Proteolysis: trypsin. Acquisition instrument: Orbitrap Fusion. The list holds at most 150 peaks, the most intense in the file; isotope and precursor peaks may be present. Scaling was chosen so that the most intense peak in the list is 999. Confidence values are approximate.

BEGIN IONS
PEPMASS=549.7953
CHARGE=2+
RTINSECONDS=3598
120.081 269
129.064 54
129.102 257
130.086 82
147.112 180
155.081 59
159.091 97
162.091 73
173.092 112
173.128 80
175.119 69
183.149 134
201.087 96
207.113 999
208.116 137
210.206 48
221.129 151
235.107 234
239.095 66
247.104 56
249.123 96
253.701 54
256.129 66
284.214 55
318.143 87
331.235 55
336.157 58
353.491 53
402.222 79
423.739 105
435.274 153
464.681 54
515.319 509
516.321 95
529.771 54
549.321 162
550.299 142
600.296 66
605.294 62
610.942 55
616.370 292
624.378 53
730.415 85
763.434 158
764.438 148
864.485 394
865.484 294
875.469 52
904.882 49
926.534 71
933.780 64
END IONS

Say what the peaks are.
120.081 -> imm(F) | 129.102 -> y1-18 | 130.086 -> y1-17 | 147.112 -> y1 | 207.113 -> a2 | 208.116 -> a2 isotope | 221.129 -> int(FT-28) | 235.107 -> b2 | 249.123 -> int(FT) | 256.129 -> int(PSA) | 318.143 -> b3-18 | 331.235 -> y3 | 336.157 -> b3 | 423.739 -> y8-18^2 | 515.319 -> y5 | 516.321 -> y5 isotope | 616.370 -> y6 | 763.434 -> y7 | 764.438 -> y7 isotope | 864.485 -> y8 | 865.484 -> y8 isotope

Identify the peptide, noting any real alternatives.
  SFTFTPSALK - 0.99

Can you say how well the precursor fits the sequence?
Taking 549.7951 as the calculated m/z, the error equals +0.3 ppm.